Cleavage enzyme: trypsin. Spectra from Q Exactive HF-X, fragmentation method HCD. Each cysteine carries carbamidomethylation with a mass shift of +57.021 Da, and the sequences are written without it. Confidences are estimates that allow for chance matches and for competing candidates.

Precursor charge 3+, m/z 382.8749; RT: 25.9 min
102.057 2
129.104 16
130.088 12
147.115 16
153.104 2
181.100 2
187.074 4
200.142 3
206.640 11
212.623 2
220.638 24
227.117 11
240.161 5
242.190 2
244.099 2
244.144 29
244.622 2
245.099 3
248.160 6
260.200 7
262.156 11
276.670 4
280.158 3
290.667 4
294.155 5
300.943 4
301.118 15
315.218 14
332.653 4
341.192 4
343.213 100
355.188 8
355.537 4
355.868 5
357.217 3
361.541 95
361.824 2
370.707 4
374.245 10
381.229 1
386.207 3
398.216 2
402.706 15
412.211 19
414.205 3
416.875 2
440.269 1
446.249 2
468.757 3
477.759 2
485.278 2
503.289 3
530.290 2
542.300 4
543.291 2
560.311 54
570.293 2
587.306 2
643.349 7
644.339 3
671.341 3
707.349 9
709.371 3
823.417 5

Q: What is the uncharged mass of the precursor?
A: The m/z less the proton mass (1.00728), all multiplied by 3, is 1145.603 Da.

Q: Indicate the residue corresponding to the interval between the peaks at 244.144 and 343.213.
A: That is a gap of 99.069, so it matches valine (V) (residue mass 99.068).

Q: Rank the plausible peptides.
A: SRVPM[Oxidation]GENLK
Chance of being right: 99%

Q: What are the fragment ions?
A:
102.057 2 imm. E
129.104 16 y1-H2O
130.088 12 y1-NH3
147.115 16 y1
153.104 2 ?
181.100 2 ?
187.074 4 internal GE
200.142 3 ?
206.640 11 ?
212.623 2 ?
220.638 24 b4²⁺
227.117 11 b2-NH3
240.161 5 ?
242.190 2 y2-H2O
244.099 2 ?
244.144 29 b2
244.622 2 ?
245.099 3 internal PM[Oxidation]
248.160 6 ?
260.200 7 y2
262.156 11 ?
276.670 4 ?
280.158 3 ?
290.667 4 ?
294.155 5 b5²⁺
300.943 4 ?
301.118 15 internal GEN
315.218 14 a3
332.653 4 ?
341.192 4 ?
343.213 100 b3
355.188 8 ?
355.537 4 ?
355.868 5 ?
357.217 3 y3-NH3
361.541 95 precursor-CH4SO³⁺
361.824 2 ?
370.707 4 y7-CH4SO²⁺
374.245 10 y3
381.229 1 ?
386.207 3 ?
398.216 2 ?
402.706 15 y7²⁺
412.211 19 ?
414.205 3 internal GENL
416.875 2 ?
440.269 1 b4
446.249 2 ?
468.757 3 ?
477.759 2 ?
485.278 2 y4-H2O
503.289 3 y4
530.290 2 y9²⁺
542.300 4 y5-H2O
543.291 2 ?
560.311 54 y5
570.293 2 ?
587.306 2 b5
643.349 7 y6-CH4SO
644.339 3 ?
671.341 3 ?
707.349 9 y6
709.371 3 b7-CH4SO
823.417 5 b8-CH4SO

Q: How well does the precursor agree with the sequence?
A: Theory gives m/z 382.8694; the error is then +14.4 ppm.

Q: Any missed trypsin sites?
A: Yes, 1; the enzyme did not cut after R2.

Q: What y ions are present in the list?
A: y1, y2, y3, y4, y5, y6, y7 and y9.

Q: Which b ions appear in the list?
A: b2, b3, b4 and b5.